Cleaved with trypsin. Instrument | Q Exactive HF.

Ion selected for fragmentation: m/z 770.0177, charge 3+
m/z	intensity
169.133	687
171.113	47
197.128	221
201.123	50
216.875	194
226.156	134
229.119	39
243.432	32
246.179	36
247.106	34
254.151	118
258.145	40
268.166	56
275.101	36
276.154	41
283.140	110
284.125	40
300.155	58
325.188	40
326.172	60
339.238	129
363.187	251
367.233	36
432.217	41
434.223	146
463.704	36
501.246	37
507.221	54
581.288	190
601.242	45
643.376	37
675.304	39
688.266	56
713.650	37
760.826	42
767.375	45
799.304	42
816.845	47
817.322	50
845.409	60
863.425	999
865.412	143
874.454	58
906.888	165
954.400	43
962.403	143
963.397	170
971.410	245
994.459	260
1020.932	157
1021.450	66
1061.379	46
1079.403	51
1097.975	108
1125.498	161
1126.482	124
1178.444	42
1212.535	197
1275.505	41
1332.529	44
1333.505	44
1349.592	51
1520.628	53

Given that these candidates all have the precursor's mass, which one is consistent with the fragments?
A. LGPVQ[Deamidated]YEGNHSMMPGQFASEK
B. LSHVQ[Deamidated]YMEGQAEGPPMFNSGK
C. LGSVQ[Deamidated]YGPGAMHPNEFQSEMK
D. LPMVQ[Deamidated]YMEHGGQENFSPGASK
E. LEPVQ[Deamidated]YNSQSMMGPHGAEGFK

A, peptide LGPVQ[Deamidated]YEGNHSMMPGQFASEK. The matched b and y ions number 20 for A, 2 for B, 3 for C, 1 for D and 2 for E.

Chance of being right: 85%
Lower-ranked matches: LGPVQYEGN[Deamidated]HSMMPGQFASEK (confidence 10%)
Labelled peaks (best match): internal-PV-CO at 169.133, b2 at 171.113, internal-PV at 197.128, internal-VQ[Deamidated]-CO at 201.123, internal-VQ[Deamidated] at 229.119, internal-GPV at 254.151, y2-H2O at 258.145, b3 at 268.166, y2 at 276.154, internal-PGQ at 283.140, internal-PVQ[Deamidated] at 326.172, a4 at 339.238, y3 at 363.187, b4 at 367.233, y8++ at 432.217, y4 at 434.223, internal-PGQFA at 501.246, y5 at 581.288, y12++ at 675.304, y14++ at 760.826, y15-NH3++ at 816.845, b8 at 845.409, y8 at 863.425, y16++ at 906.888, y17-H2O++ at 962.403, y17++ at 971.410, y9 at 994.459, y18++ at 1020.932, y20++ at 1097.975, y10 at 1125.498, y11 at 1212.535, y12 at 1349.592